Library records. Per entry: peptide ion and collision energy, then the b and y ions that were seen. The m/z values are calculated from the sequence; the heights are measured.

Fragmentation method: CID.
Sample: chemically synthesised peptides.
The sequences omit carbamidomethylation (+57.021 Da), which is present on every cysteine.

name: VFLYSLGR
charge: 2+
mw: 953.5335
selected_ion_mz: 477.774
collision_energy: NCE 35
ions:
- moz: 175.119
  abundance: 102
  assignment: "y1"
- moz: 232.140
  abundance: 399
  assignment: "y2"
- moz: 247.144
  abundance: 4138
  assignment: "b2"
- moz: 298.164
  abundance: 3
  assignment: "y5^2+"
- moz: 345.224
  abundance: 566
  assignment: "y3"
- moz: 354.706
  abundance: 390
  assignment: "y6^2+"
- moz: 360.228
  abundance: 1864
  assignment: "b3"
- moz: 428.240
  abundance: 269
  assignment: "y7^2+"
- moz: 432.257
  abundance: 2074
  assignment: "y4"
- moz: 523.292
  abundance: 748
  assignment: "b4"
- moz: 595.320
  abundance: 4528
  assignment: "y5"
- moz: 610.324
  abundance: 160
  assignment: "b5"
- moz: 708.404
  abundance: 9999
  assignment: "y6"
- moz: 723.408
  abundance: 269
  assignment: "b6"
- moz: 780.429
  abundance: 89
  assignment: "b7"
- moz: 855.472
  abundance: 388
  assignment: "y7"

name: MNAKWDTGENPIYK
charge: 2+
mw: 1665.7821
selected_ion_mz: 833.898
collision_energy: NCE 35
ions:
- moz: 246.091
  abundance: 380
  assignment: "b2"
- moz: 310.176
  abundance: 1141
  assignment: "y2"
- moz: 317.128
  abundance: 1509
  assignment: "b3"
- moz: 423.260
  abundance: 256
  assignment: "y3"
- moz: 424.192
  abundance: 11
  assignment: "b7^2+"
- moz: 445.223
  abundance: 897
  assignment: "b4"
- moz: 461.237
  abundance: 58
  assignment: "y8^2+"
- moz: 517.224
  abundance: 127
  assignment: "b9^2+"
- moz: 520.313
  abundance: 2204
  assignment: "y4"
- moz: 574.245
  abundance: 159
  assignment: "b10^2+"
- moz: 611.791
  abundance: 108
  assignment: "y10^2+"
- moz: 622.772
  abundance: 334
  assignment: "b11^2+"
- moz: 631.302
  abundance: 2627
  assignment: "b5"
- moz: 634.356
  abundance: 2142
  assignment: "y5"
- moz: 675.838
  abundance: 2624
  assignment: "y11^2+"
- moz: 679.314
  abundance: 392
  assignment: "b12^2+"
- moz: 711.357
  abundance: 2859
  assignment: "y12^2+"
- moz: 746.329
  abundance: 2883
  assignment: "b6"
- moz: 760.846
  abundance: 418
  assignment: "b13^2+"
- moz: 763.398
  abundance: 503
  assignment: "y6"
- moz: 768.378
  abundance: 1110
  assignment: "y13^2+"
- moz: 820.420
  abundance: 2110
  assignment: "y7"
- moz: 847.377
  abundance: 503
  assignment: "b7"
- moz: 904.398
  abundance: 329
  assignment: "b8"
- moz: 921.468
  abundance: 4494
  assignment: "y8"
- moz: 1033.441
  abundance: 1164
  assignment: "b9"
- moz: 1036.495
  abundance: 6367
  assignment: "y9"
- moz: 1147.484
  abundance: 1964
  assignment: "b10"
- moz: 1222.574
  abundance: 9999
  assignment: "y10"
- moz: 1244.536
  abundance: 30
  assignment: "b11"
- moz: 1350.669
  abundance: 755
  assignment: "y11"
- moz: 1357.620
  abundance: 1477
  assignment: "b12"
- moz: 1421.706
  abundance: 333
  assignment: "y12"
- moz: 1520.684
  abundance: 710
  assignment: "b13"
- moz: 1535.749
  abundance: 36
  assignment: "y13"

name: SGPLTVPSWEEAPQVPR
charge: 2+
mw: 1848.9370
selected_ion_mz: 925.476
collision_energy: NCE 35
ions:
- moz: 272.172
  abundance: 131
  assignment: "y2"
- moz: 355.198
  abundance: 88
  assignment: "b4"
- moz: 371.240
  abundance: 46
  assignment: "y3"
- moz: 456.245
  abundance: 168
  assignment: "b5"
- moz: 463.241
  abundance: 3
  assignment: "y8^2+"
- moz: 499.299
  abundance: 16
  assignment: "y4"
- moz: 555.314
  abundance: 840
  assignment: "b6"
- moz: 556.280
  abundance: 181
  assignment: "y9^2+"
- moz: 596.352
  abundance: 1731
  assignment: "y5"
- moz: 599.796
  abundance: 5
  assignment: "y10^2+"
- moz: 648.323
  abundance: 164
  assignment: "y11^2+"
- moz: 652.366
  abundance: 29
  assignment: "b7"
- moz: 667.389
  abundance: 579
  assignment: "y6"
- moz: 697.857
  abundance: 181
  assignment: "y12^2+"
- moz: 739.398
  abundance: 40
  assignment: "b8"
- moz: 748.381
  abundance: 21
  assignment: "y13^2+"
- moz: 796.431
  abundance: 327
  assignment: "y7"
- moz: 804.923
  abundance: 4
  assignment: "y14^2+"
- moz: 853.449
  abundance: 578
  assignment: "y15^2+"
- moz: 881.960
  abundance: 49
  assignment: "y16^2+"
- moz: 925.474
  abundance: 1
  assignment: "y8"
- moz: 925.478
  abundance: 1
  assignment: "b9"
- moz: 1054.520
  abundance: 98
  assignment: "b10"
- moz: 1111.553
  abundance: 163
  assignment: "y9"
- moz: 1183.563
  abundance: 167
  assignment: "b11"
- moz: 1198.585
  abundance: 192
  assignment: "y10"
- moz: 1254.600
  abundance: 718
  assignment: "b12"
- moz: 1295.638
  abundance: 9999
  assignment: "y11"
- moz: 1351.653
  abundance: 13
  assignment: "b13"
- moz: 1394.706
  abundance: 868
  assignment: "y12"
- moz: 1479.711
  abundance: 67
  assignment: "b14"
- moz: 1495.754
  abundance: 331
  assignment: "y13"
- moz: 1578.780
  abundance: 519
  assignment: "b15"
- moz: 1608.838
  abundance: 15
  assignment: "y14"
- moz: 1675.833
  abundance: 11
  assignment: "b16"

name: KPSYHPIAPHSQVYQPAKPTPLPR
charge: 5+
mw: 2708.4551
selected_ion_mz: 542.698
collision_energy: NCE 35
ions:
- moz: 157.097
  abundance: 26
  assignment: "b3^2+"
- moz: 175.119
  abundance: 263
  assignment: "y1"
- moz: 193.132
  abundance: 15
  assignment: "y3^2+"
- moz: 205.108
  abundance: 54
  assignment: "b5^3+"
- moz: 226.155
  abundance: 365
  assignment: "b2"
- moz: 237.459
  abundance: 60
  assignment: "b6^3+"
- moz: 238.629
  abundance: 45
  assignment: "b4^2+"
- moz: 241.658
  abundance: 364
  assignment: "y4^2+"
- moz: 270.173
  abundance: 126
  assignment: "y7^3+"
- moz: 272.172
  abundance: 397
  assignment: "y2"
- moz: 275.154
  abundance: 160
  assignment: "b7^3+"
- moz: 292.182
  abundance: 471
  assignment: "y5^2+"
- moz: 298.833
  abundance: 406
  assignment: "b8^3+"
- moz: 307.158
  abundance: 600
  assignment: "b5^2+"
- moz: 313.187
  abundance: 101
  assignment: "b3"
- moz: 326.203
  abundance: 170
  assignment: "y9^3+"
- moz: 331.184
  abundance: 52
  assignment: "b9^3+"
- moz: 340.708
  abundance: 2037
  assignment: "y6^2+"
- moz: 355.685
  abundance: 189
  assignment: "b6^2+"
- moz: 368.889
  abundance: 98
  assignment: "y10^3+"
- moz: 376.870
  abundance: 865
  assignment: "b10^3+"
- moz: 385.256
  abundance: 368
  assignment: "y3"
- moz: 412.227
  abundance: 465
  assignment: "b7^2+"
- moz: 423.243
  abundance: 235
  assignment: "y11^3+"
- moz: 440.274
  abundance: 165
  assignment: "y8^2+"
- moz: 447.745
  abundance: 244
  assignment: "b8^2+"
- moz: 456.266
  abundance: 394
  assignment: "y12^3+"
- moz: 476.250
  abundance: 2036
  assignment: "b4"
- moz: 481.589
  abundance: 959
  assignment: "b13^3+"
- moz: 482.309
  abundance: 6274
  assignment: "y4"
- moz: 488.801
  abundance: 2367
  assignment: "y9^2+"
- moz: 496.272
  abundance: 670
  assignment: "b9^2+"
- moz: 552.830
  abundance: 716
  assignment: "y10^2+"
- moz: 564.801
  abundance: 2356
  assignment: "b10^2+"
- moz: 573.649
  abundance: 1927
  assignment: "y15^3+"
- moz: 583.356
  abundance: 777
  assignment: "y5"
- moz: 606.000
  abundance: 933
  assignment: "y16^3+"
- moz: 608.317
  abundance: 1110
  assignment: "b11^2+"
- moz: 610.981
  abundance: 1150
  assignment: "b16^3+"
- moz: 613.309
  abundance: 5849
  assignment: "b5"
- moz: 634.362
  abundance: 2529
  assignment: "y11^2+"
- moz: 634.660
  abundance: 2529
  assignment: "b17^3+"
- moz: 667.374
  abundance: 665
  assignment: "y18^3+"
- moz: 672.346
  abundance: 606
  assignment: "b12^2+"
- moz: 677.358
  abundance: 276
  assignment: "b18^3+"
- moz: 680.409
  abundance: 9999
  assignment: "y6"
- moz: 683.896
  abundance: 3286
  assignment: "y12^2+"
- moz: 699.725
  abundance: 6718
  assignment: "y19^3+"
- moz: 709.709
  abundance: 355
  assignment: "b19^3+"
- moz: 710.362
  abundance: 395
  assignment: "b6"
- moz: 721.881
  abundance: 762
  assignment: "b13^2+"
- moz: 743.392
  abundance: 218
  assignment: "b20^3+"
- moz: 745.411
  abundance: 516
  assignment: "y20^3+"
- moz: 747.925
  abundance: 1808
  assignment: "y13^2+"
- moz: 775.743
  abundance: 104
  assignment: "b21^3+"
- moz: 791.441
  abundance: 2226
  assignment: "y14^2+"
- moz: 799.766
  abundance: 205
  assignment: "y21^3+"
- moz: 803.412
  abundance: 2827
  assignment: "b14^2+"
- moz: 808.504
  abundance: 731
  assignment: "y7"
- moz: 813.438
  abundance: 140
  assignment: "b22^3+"
- moz: 823.446
  abundance: 329
  assignment: "b7"
- moz: 828.776
  abundance: 123
  assignment: "y22^3+"
- moz: 845.788
  abundance: 84
  assignment: "b23^3+"
- moz: 861.127
  abundance: 216
  assignment: "y23^3+"
- moz: 867.442
  abundance: 5156
  assignment: "b15^2+"
- moz: 879.541
  abundance: 357
  assignment: "y8"
- moz: 894.483
  abundance: 406
  assignment: "b8"
- moz: 908.497
  abundance: 550
  assignment: "y16^2+"
- moz: 915.968
  abundance: 45
  assignment: "b16^2+"
- moz: 944.015
  abundance: 657
  assignment: "y17^2+"
- moz: 951.487
  abundance: 2795
  assignment: "b17^2+"
- moz: 976.594
  abundance: 492
  assignment: "y9"
- moz: 991.536
  abundance: 47
  assignment: "b9"
- moz: 1000.557
  abundance: 115
  assignment: "y18^2+"
- moz: 1015.534
  abundance: 6
  assignment: "b18^2+"
- moz: 1049.084
  abundance: 178
  assignment: "y19^2+"
- moz: 1064.060
  abundance: 1
  assignment: "b19^2+"
- moz: 1104.652
  abundance: 65
  assignment: "y10"
- moz: 1114.584
  abundance: 12
  assignment: "b20^2+"
- moz: 1117.613
  abundance: 3
  assignment: "y20^2+"
- moz: 1128.595
  abundance: 16
  assignment: "b10"
- moz: 1215.627
  abundance: 12
  assignment: "b11"
- moz: 1219.653
  abundance: 3
  assignment: "b22^2+"
- moz: 1267.716
  abundance: 12
  assignment: "y11"
- moz: 1343.686
  abundance: 3
  assignment: "b12"
- moz: 1494.843
  abundance: 1
  assignment: "y13"
- moz: 1581.875
  abundance: 1
  assignment: "y14"
- moz: 1605.817
  abundance: 28
  assignment: "b14"

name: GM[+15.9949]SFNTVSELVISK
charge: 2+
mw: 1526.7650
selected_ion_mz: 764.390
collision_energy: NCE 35
ions:
- moz: 234.145
  abundance: 2102
  assignment: "y2"
- moz: 292.096
  abundance: 623
  assignment: "b3"
- moz: 347.229
  abundance: 5297
  assignment: "y3"
- moz: 388.232
  abundance: 91
  assignment: "y7^2+"
- moz: 439.165
  abundance: 865
  assignment: "b4"
- moz: 446.297
  abundance: 3794
  assignment: "y4"
- moz: 488.290
  abundance: 242
  assignment: "y9^2+"
- moz: 545.311
  abundance: 60
  assignment: "y10^2+"
- moz: 553.208
  abundance: 1307
  assignment: "b5"
- moz: 559.381
  abundance: 3503
  assignment: "y5"
- moz: 654.255
  abundance: 1548
  assignment: "b6"
- moz: 662.361
  abundance: 843
  assignment: "y12^2+"
- moz: 688.424
  abundance: 1887
  assignment: "y6"
- moz: 753.324
  abundance: 3747
  assignment: "b7"
- moz: 775.456
  abundance: 9999
  assignment: "y7"
- moz: 840.356
  abundance: 446
  assignment: "b8"
- moz: 874.524
  abundance: 3623
  assignment: "y8"
- moz: 969.398
  abundance: 1108
  assignment: "b9"
- moz: 975.572
  abundance: 3498
  assignment: "y9"
- moz: 1082.482
  abundance: 2204
  assignment: "b10"
- moz: 1089.615
  abundance: 5200
  assignment: "y10"
- moz: 1181.551
  abundance: 3889
  assignment: "b11"
- moz: 1236.683
  abundance: 1141
  assignment: "y11"
- moz: 1294.635
  abundance: 5766
  assignment: "b12"
- moz: 1323.715
  abundance: 4057
  assignment: "y12"
- moz: 1381.667
  abundance: 1045
  assignment: "b13"